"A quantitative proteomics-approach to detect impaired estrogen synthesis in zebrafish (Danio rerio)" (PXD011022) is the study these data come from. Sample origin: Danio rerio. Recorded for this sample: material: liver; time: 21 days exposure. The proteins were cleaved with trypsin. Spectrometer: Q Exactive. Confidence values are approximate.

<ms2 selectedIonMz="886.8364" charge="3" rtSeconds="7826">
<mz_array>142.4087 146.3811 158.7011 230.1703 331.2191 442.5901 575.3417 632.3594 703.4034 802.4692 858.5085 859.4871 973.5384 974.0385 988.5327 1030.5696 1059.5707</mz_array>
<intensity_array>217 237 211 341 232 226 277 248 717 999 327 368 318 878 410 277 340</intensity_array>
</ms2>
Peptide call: [+229.1629]-TIMGAVGEAVSK[+229.1629]IDDLVGGLAAL
Assignment confidence: 90%
Alternative assignments: none in contention
Theoretical neutral mass: 2657.5079 Da | Precursor error: -7.7 ppm | Intensity explained: 69% | Backbone bonds with an ion: 10 of 22 | Source protein: Hemoglobin subunit alpha (hbaa1, Q803Z5) | Protein positions: 63-85 | Taxon: Danio rerio
Fragment assignments:
cleaved tag 230.1703
b1 331.2191
b3 575.3417
b4 632.3594
b5 703.4034
b6 802.4692
b13^2 858.5085
b7 859.4871
b15^2 973.5384
b8 988.5327
b9 1059.5707